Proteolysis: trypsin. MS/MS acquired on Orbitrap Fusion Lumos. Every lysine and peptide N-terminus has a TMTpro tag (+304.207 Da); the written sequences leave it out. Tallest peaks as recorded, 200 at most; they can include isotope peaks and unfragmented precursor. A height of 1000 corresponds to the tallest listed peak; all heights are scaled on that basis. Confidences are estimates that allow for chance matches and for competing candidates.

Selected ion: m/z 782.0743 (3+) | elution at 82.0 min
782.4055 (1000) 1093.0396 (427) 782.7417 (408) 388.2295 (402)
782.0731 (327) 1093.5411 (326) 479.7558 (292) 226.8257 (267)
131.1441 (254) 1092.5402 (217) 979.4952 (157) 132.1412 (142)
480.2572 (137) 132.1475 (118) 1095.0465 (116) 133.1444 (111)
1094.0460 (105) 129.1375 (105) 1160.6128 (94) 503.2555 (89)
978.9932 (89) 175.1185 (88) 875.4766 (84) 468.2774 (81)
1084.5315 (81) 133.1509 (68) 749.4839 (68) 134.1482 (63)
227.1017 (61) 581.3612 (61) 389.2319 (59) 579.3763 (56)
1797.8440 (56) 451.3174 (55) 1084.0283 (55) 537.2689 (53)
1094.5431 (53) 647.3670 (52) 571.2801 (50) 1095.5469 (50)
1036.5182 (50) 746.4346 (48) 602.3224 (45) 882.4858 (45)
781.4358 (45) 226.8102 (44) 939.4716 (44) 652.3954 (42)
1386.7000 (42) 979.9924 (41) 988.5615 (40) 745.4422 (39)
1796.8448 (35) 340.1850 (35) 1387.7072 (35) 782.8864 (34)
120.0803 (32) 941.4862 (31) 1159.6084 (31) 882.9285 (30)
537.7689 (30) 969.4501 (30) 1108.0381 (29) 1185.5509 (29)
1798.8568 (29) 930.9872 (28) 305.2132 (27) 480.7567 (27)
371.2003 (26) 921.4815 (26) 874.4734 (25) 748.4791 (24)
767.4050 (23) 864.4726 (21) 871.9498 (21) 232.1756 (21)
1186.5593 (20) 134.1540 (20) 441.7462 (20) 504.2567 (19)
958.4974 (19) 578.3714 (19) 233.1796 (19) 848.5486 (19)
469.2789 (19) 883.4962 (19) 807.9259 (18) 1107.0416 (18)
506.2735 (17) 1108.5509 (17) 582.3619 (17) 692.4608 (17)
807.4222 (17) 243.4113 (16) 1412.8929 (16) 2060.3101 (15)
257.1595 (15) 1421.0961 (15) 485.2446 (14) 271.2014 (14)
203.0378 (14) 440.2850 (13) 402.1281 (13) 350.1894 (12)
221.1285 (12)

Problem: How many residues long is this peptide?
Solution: Residues: 17.

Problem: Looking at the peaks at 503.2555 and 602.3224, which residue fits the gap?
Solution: The step is 99.0669; valine (V) has residue mass 99.0684 and matches it.

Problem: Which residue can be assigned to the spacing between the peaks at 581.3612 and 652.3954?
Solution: The step is 71.0342; alanine (A) has residue mass 71.0371 and matches it.

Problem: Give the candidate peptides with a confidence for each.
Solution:
  YIAETFLEDAREVN(+0.98)NVR (99%)

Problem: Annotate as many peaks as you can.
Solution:
| m/z | ion |
|---|---|
| 120.0803 | imm(F) |
| 129.1375 | reporter ion |
| 131.1441 | reporter ion |
| 132.1412 | reporter ion |
| 132.1475 | reporter ion |
| 133.1444 | reporter ion |
| 133.1509 | reporter ion |
| 134.1482 | reporter ion |
| 134.1540 | reporter ion |
| 175.1185 | y1 |
| 257.1595 | y2-NH3 |
| 305.2132 | tag ion |
| 371.2003 | y3-NH3 |
| 388.2295 | y3 |
| 389.2319 | y3 M+1 |
| 440.2850 | a1 |
| 468.2774 | b1 |
| 469.2789 | b1 M+1 |
| 479.7558 | y8^2 |
| 480.2572 | y8^2 M+1 |
| 480.7567 | y8^2 M+2 |
| 485.2446 | y4-H2O |
| 503.2555 | y4 |
| 504.2567 | y4 M+1 |
| 537.2689 | y9^2 |
| 537.7689 | y9^2 M+1 |
| 581.3612 | b2 |
| 582.3619 | b2 M+1 |
| 602.3224 | y5 |
| 652.3954 | b3 |
| 782.0731 | precursor^3 |
| 807.4222 | b11^2 |
| 807.9259 | b11^2 M+1 |
| 864.4726 | b5-H2O |
| 871.9498 | b12^2 |
| 882.4858 | b5 |
| 883.4962 | b5 M+1 |
| 921.4815 | b13^2 |
| 941.4862 | y8-NH3 |
| 958.4974 | y8 |
| 978.9932 | b14^2 |
| 979.4952 | b14^2 M+1 |
| 979.9924 | b14^2 M+2 |
| 1185.5509 | y10-NH3 |
| 1186.5593 | y10-NH3 M+1 |
| 1386.7000 | b9 |
| 1387.7072 | b9 M+1 |

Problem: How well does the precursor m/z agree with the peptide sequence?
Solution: -0.9 ppm, based on a calculated m/z of 782.0750.

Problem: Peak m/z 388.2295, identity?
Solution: m/z 388.2295, ion y3, the last 3 residues (NVR), charge 1+.

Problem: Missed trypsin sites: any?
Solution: The chain stayed uncut after R11, which makes 1.